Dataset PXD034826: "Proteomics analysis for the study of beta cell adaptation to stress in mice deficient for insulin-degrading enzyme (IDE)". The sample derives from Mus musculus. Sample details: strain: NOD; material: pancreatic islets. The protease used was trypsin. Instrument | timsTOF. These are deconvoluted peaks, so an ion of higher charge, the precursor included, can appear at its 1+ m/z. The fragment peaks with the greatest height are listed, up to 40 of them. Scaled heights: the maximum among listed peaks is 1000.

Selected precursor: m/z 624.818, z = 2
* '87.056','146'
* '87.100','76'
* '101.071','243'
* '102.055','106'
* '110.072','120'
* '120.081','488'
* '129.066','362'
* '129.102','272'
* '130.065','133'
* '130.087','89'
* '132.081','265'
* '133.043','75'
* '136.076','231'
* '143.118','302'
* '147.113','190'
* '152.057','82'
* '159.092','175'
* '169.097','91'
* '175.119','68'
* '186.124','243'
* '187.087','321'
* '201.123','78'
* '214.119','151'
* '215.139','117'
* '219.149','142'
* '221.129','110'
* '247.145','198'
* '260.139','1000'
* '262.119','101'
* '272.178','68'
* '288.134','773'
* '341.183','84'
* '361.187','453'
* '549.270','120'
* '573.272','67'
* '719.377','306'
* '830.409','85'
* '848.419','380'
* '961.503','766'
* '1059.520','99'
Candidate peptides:
  TWLEGLC(+57.02)LEK (prob. 99%)
PTMs: carbamidomethylation on C7
Formula: C56H89N13O17S
Calculated monoisotopic mass: 1247.6220 Da
Intensity explained: 47%
Bond coverage: 5 of 9
Protein: ERO1-like protein beta (Ero1b, Q8R2E9)
Position in protein: 234-243
Organism: Mus musculus
Specificity: one end was not made by the enzyme
Order not shown by the fragments: T1-W2, G5-L6, C7-E9
Matched peaks: 147.11 [y1+ +K] | 549.27 [y4+ +C(+57.02)LE] | 719.38 [y6+ +GL] | 848.42 [y7+ +E] | 961.50 [y8+ +L] | 288.13 [b2+ +TW] | 129.10 [y1-H2O+] | 130.09 [y1-NH3+] | 830.41 [y7-H2O+] | 260.14 [a2+] | 102.06 [Imm-E] | 133.04 [Imm-C(cam)] | 159.09 [Imm-W]